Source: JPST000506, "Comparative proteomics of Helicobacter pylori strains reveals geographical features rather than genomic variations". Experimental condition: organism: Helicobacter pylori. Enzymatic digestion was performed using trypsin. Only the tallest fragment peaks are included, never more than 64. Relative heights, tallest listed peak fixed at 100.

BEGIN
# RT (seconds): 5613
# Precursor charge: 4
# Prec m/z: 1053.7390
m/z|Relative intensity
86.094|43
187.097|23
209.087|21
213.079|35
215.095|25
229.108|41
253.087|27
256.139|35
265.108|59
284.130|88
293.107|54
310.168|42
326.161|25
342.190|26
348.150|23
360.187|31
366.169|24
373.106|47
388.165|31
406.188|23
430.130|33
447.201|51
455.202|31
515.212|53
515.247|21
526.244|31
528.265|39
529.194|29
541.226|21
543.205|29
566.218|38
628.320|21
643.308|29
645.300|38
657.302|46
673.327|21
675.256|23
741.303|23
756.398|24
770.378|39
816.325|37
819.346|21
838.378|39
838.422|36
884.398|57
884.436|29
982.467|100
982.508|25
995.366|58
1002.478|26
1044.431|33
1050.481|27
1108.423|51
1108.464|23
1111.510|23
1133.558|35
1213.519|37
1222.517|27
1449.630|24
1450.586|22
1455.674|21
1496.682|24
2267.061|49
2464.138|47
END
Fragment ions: 982.467: y8, 995.366: b8, 293.107: b2, 2464.138: y20, 86.094: imm L/I, 566.218: b4, 1133.558: y18^2, 1449.630: b12, 1111.510: y9, 406.188: b3, 1108.464: b9
Shortlist: {"EYIC[+57.0215]PDC[+57.0215]GILLDVEAPTPWYPVIHDFEPDIEAFYK": "low"}
Neutral mass: 4210.927 Da